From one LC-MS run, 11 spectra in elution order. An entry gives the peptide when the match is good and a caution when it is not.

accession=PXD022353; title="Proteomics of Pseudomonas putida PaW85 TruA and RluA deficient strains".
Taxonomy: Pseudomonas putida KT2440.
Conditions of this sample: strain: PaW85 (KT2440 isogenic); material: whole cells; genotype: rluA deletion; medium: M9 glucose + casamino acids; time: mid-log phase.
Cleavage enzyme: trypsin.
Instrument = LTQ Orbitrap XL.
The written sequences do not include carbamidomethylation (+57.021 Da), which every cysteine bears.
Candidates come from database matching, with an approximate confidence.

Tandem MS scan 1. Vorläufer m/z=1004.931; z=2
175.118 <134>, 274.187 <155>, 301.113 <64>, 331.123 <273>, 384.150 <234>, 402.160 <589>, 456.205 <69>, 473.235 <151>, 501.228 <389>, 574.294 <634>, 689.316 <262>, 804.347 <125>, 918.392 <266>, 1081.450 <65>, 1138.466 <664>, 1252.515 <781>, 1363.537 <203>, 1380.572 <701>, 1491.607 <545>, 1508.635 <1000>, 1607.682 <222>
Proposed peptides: {"TN[Deamidated]NAVQQNGYNDDGNEVR": "70%", "TNN[Deamidated]AVQQNGYNDDGNEVR": "30%"}
Interpreted peaks (first sequence): y1 175.118; y2 274.187; y5 574.294; y6 689.316; y7 804.347; y8 918.392; y9 1081.450; y10 1138.466; y11 1252.515; y12 1380.572; y13 1508.635; y14 1607.682; b3 331.123; b4 402.160; b5 501.228; y12-NH3 1363.537; y13-NH3 1491.607; b4-H2O 384.150; a5 473.235; internal N[Deamidated]NA 301.113

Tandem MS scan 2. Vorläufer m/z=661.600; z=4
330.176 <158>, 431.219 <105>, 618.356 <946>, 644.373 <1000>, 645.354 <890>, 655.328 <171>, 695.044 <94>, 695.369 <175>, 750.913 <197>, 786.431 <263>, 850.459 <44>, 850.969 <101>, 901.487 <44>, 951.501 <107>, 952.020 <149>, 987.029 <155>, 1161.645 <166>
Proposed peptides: {"LGEELQATTQAGERPILTCSALKR with an M+1 precursor": "40%", "LGEELQ[Deamidated]ATTQAGERPILTCSALKR": "20%"}
Interpreted peaks (first sequence): y13++ 750.913; y14++ 786.431; y15++ 850.459; y17++ 951.501; y18++ 987.029

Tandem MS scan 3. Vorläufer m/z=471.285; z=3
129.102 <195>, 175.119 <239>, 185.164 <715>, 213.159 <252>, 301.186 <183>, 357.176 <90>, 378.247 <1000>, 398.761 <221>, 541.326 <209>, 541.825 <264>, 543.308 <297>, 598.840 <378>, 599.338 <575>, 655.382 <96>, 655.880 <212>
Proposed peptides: {"VLLSAGDPLTIRR with an M+1 precursor": "85%"}
Interpreted peaks: y1 175.119; y6++ 378.247; y10++ 543.308; b2 213.159; b6 541.326; a2 185.164

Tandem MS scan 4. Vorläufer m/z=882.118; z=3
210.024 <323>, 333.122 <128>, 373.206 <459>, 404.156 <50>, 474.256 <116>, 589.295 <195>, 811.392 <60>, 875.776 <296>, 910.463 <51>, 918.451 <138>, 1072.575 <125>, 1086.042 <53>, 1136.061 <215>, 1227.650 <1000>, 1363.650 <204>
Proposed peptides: {"RIVFMASTEGGVDIEKVAHETPEK with an M+1 precursor": "55%", "RIVFMASTEGGVDIEKIAHDTPEK with an M+1 precursor": "5%"}
Interpreted peaks (first sequence): y3 373.206; y4 474.256; y7 811.392; y8 910.463; b13 1363.650; b21++ 1136.061; prec-H2O+++ 875.776

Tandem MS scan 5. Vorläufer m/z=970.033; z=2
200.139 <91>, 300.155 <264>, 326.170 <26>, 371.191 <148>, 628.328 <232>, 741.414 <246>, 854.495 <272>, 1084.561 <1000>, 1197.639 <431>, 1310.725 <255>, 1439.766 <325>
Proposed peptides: {"GELAKEILPVNIEDELR with an M+1 precursor": "90%"}
Interpreted peaks: y9 1084.561; y10 1197.639; y11 1310.725; y12 1439.766; b3 300.155; b4 371.191; b6 628.328; b7 741.414; b8 854.495; internal AK 200.139

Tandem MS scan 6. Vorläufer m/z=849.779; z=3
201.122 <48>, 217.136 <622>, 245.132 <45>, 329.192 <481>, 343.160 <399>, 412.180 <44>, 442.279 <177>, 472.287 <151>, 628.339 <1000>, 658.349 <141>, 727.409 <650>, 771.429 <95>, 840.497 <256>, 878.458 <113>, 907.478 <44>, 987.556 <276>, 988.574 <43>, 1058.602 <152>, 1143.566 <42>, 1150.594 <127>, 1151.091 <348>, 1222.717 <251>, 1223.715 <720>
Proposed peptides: {"DKAVSYLTPQADQAAFLVGEIPGR with an M+1 precursor": "90%"}
Interpreted peaks: y3 329.192; y4 442.279; y6 628.339; y7 727.409; y8 840.497; y9 987.556; y10 1058.602; b8 878.458; internal PQAD 412.180

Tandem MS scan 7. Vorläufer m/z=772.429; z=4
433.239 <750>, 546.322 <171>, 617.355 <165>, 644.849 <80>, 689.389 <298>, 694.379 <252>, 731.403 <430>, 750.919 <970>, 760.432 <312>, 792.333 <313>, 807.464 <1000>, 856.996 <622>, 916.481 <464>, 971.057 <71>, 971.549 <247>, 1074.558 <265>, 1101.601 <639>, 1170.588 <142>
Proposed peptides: {"VIGKLDVEAPHEVLLVLDAGTGQNAISQAK with an M+1 precursor": "90%"}
Interpreted peaks: y4 433.239; y5 546.322; y6 617.355; y7 731.403; y9 916.481; y11 1074.558; b12++ 644.849; b13++ 694.379; b14++ 750.919; b15++ 807.464; b16++ 856.996; b18++ 971.057

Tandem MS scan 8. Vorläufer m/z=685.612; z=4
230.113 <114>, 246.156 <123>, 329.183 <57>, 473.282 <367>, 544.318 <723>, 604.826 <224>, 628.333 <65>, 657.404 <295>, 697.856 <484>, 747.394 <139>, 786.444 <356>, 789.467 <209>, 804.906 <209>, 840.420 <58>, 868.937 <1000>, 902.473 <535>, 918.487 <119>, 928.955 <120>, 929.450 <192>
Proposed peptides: {"ILREQFNVGADVWSVTSFNELRR with an M+3 precursor": "60%", "ILREQFN[Deamidated]VGADVWSVTSFNELRR with an M+2 precursor": "25%"}
Interpreted peaks (first sequence): y10++ 604.826; y11++ 697.856; y12++ 747.394; y13++ 804.906; y14++ 840.420; y15++ 868.937; y16++ 918.487

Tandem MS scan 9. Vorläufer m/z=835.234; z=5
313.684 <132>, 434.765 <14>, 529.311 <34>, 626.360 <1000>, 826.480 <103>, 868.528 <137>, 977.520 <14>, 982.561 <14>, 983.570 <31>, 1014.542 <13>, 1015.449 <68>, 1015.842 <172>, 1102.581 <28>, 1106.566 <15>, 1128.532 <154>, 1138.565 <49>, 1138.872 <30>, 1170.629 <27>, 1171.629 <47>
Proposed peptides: {"ATSDHGFAIDLPWELADGKLHVIEVTNDLGQSLPGSPIR with an M+3 precursor": "55%"}
Interpreted peaks: y5 529.311; y6 626.360; y6++ 313.684; y8 826.480; y28+++ 1014.542; b10 1015.449; b11 1128.532; b28+++ 1015.842

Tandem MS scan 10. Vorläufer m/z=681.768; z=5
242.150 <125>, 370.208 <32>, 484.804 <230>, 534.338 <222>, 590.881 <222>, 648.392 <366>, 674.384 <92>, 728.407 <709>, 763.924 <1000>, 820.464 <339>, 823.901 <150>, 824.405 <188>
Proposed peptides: {"LQQVTQGLEAHLSDGSVIACDLVVSAIGLRPR with an M+2 precursor": "85%"}
Interpreted peaks: y9++ 484.804; y10++ 534.338; y11++ 590.881; y12++ 648.392; y13++ 728.407; y14++ 763.924; y15++ 820.464; b2 242.150; b3 370.208; b16-H2O++ 823.901; b16-NH3++ 824.405

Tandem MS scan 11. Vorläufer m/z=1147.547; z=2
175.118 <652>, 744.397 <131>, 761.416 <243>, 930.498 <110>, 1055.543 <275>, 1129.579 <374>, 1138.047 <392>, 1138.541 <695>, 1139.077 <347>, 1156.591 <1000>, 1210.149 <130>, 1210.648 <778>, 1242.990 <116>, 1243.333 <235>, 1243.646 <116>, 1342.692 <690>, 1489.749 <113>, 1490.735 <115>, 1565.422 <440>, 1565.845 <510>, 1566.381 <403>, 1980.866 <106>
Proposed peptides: {"LKASDCEFWTFFSESVLAR with an M+1 precursor": "90%"}
Interpreted peaks: y1 175.118; y7 761.416; y9 1055.543; y10 1156.591; y11 1342.692; y12 1489.749; y16 1980.866; y7-NH3 744.397; prec-H2O++ 1138.047; prec-NH3++ 1138.541